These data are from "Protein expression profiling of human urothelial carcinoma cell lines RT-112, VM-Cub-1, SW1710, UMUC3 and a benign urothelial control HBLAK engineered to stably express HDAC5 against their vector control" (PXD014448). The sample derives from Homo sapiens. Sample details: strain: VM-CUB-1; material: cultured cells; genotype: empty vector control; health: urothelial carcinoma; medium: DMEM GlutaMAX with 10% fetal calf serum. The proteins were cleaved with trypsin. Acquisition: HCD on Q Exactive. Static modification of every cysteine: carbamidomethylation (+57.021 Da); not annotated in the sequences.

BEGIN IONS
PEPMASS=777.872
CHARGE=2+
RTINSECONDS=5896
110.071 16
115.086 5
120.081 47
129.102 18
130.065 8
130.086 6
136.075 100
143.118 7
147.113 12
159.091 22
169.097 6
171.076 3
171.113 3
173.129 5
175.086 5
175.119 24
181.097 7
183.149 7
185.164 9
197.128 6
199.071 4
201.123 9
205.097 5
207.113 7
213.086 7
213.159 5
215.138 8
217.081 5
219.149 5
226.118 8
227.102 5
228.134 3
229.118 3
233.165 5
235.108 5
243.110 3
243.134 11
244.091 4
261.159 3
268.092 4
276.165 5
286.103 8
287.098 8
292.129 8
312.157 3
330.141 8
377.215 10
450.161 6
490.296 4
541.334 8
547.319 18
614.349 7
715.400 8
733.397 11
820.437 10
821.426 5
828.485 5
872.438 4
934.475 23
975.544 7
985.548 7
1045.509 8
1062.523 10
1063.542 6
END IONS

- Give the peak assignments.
  y1 175.12, y2 276.17, y3 377.22, y4 490.30, y5 547.32, y6 733.40, y7 820.44, y8 934.48, y9 1062.52, b3 330.14, y6-H2O 715.40, y9-NH3 1045.51, GL-CO internal 143.12, GL internal 171.11, LT-H2O internal 197.13, AY-CO internal 207.11, LT internal 215.14, AY internal 235.11, QN internal 243.11, YQ internal 292.13, immonium F 120.08, immonium Y 136.08, immonium W 159.09

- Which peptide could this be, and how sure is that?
  (-17.03)-QFAYQNSWGLTTR
Posterior probability: 99%